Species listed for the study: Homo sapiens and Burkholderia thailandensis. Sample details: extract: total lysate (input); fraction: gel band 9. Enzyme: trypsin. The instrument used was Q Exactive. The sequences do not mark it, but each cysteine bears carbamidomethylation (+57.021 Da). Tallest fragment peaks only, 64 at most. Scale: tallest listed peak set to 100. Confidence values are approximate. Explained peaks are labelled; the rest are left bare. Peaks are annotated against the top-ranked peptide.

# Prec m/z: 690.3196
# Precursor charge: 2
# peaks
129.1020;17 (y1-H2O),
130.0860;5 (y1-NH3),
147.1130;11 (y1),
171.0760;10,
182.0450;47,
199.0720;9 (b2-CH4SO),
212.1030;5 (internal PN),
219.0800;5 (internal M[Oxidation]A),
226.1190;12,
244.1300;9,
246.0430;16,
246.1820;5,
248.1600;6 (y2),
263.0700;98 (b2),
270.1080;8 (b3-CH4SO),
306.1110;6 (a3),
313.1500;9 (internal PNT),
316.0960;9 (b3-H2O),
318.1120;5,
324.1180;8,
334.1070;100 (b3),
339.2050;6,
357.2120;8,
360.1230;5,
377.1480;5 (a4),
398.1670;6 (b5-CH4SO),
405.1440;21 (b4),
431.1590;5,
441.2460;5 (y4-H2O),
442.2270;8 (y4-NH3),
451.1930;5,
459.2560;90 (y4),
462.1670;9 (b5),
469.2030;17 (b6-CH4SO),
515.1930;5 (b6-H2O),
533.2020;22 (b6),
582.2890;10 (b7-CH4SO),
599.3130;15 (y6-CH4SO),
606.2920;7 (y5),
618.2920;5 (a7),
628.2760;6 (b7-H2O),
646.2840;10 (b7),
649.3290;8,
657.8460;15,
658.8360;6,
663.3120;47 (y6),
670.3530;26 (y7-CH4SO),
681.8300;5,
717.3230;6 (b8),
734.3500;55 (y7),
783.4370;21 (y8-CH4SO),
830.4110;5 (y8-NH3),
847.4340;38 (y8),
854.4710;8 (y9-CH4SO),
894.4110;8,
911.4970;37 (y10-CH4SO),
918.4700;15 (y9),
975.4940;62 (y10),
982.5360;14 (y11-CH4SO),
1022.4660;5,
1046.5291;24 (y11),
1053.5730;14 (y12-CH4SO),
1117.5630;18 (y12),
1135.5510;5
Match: DM[Oxidation]AAGALAGM[Oxidation]PNTK - very high
Formula: C55H94N16O21S2
Explained intensity: 83%
Bonds covered: 11 of 13
Organism: Burkholderia thailandensis
Precursor neutral mass: 1378.625 Da
Order taken from the database: D1-M2, P11-N12